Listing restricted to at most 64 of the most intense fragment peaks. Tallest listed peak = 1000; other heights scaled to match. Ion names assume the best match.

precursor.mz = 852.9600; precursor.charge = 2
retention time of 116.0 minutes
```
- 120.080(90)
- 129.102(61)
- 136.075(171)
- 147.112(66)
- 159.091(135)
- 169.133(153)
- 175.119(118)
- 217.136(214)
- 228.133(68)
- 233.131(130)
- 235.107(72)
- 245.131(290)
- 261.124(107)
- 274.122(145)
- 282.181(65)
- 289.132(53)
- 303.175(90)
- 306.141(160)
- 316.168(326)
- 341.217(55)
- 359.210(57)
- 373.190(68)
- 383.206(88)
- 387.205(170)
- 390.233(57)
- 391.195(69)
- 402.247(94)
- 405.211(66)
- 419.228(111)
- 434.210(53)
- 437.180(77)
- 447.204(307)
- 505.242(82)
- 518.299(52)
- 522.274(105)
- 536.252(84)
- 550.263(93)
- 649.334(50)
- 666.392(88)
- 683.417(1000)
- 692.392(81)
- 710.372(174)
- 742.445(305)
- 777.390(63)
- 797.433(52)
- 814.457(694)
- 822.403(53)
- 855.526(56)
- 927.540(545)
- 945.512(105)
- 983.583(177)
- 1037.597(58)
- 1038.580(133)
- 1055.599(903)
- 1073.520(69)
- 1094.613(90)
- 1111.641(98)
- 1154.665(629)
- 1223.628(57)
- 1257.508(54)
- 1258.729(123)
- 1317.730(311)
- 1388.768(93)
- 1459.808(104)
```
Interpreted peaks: 175.119 is y1 | 303.175 is y2 | 402.247 is y3 | 683.417 is y6 | 814.457 is y7 | 927.540 is y8 | 1055.599 is y9 | 1154.665 is y10 | 1317.730 is y11 | 1388.768 is y12 | 1459.808 is y13 | 245.131 is b2 | 316.168 is b3 | 387.205 is b4 | 550.263 is b5 | 649.334 is b6 | 777.390 is b7 | 666.392 is y6-NH3 | 797.433 is y7-NH3 | 1038.580 is y9-NH3 | 217.136 is a2 | 359.210 is a4 | 522.274 is a5 | 228.133 is int(VQ) | 235.107 is int(AY) | 274.122 is int(MAA) | 282.181 is int(PAL) | 306.141 is int(AAY) | 341.217 is int(VQL) | 373.190 is int(QLM) | 391.195 is int(YVQ) | 405.211 is int(AAYV) | 136.075 is Y immonium
Peptide: LMAAYVQLMPALVQR isolated at M+1
Estimated confidence: 90%
PTMs: none | Formula: C77H130N20O19S2 | Monoisotopic mass: 1702.9263 Da | Explained intensity: 69% | Source protein: Mitochondrial import inner membrane translocase subunit Tim10 B (TIMM10B, Q9Y5J6) | Organism: Homo sapiens | Neutral mass: 1703.905 Da (M+1 peak) | Residues whose order the peaks leave open: L1-M2, P10-L12
Probable co-eluting peptide: M[Oxidation]LWFQGAIPAAIATAK (2+, m/z 852.96): 147.112 is y1 | 261.124 is b2 | 390.233 is y4 | 447.204 is b3 | 742.445 is y8 | 855.526 is y9 | 983.583 is y11 | 1111.641 is y12

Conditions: The specimen is from Homo sapiens. Experimental condition: run type: fraction series; strain: HEK293; material: cells; dose: 1 mg peptide; fraction: 06. Digestion: trypsin. The technique used to fragment the peptides was HCD.